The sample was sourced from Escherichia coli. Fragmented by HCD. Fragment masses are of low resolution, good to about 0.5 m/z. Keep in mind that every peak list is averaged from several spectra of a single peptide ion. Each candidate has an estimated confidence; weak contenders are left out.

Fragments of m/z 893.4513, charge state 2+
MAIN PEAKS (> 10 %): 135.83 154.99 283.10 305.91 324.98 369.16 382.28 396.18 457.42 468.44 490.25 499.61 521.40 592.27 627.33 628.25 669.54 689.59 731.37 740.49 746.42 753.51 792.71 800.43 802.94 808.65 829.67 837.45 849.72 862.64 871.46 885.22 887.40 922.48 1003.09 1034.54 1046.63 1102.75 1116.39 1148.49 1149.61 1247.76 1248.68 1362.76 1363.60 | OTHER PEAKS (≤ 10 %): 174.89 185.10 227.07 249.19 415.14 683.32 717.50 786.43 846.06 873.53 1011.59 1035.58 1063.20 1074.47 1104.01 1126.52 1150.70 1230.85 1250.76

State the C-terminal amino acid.
That is lysine (K).

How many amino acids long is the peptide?
It contains 16 residues.

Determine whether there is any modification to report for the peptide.
No reportable modification.

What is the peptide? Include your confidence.
1. LGPGVDVNYMLHTQNK | 0.99

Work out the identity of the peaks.
a5	396.18
y4	490.25
y5	627.33
y12(2+)	731.37
y6	740.49
y14(2+)	808.65
y7	871.46
y8	1034.54
y8 13C	1035.58
b10	1046.63
y9	1148.49
y10	1247.76
y10 13C	1248.68
y11	1362.76
y11 13C	1363.60

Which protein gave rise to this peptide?
Ubiquinone biosynthesis O-methyltransferase (ubiG, P17993), residues 225 to 240.

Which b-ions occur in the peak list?
b10.

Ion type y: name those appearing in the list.
y4, y5, y6, y7, y8, y9, y10, y11, y12 and y14.

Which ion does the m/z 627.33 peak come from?
m/z 627.33 is y5: the last 5 residues (HTQNK), charge 1+.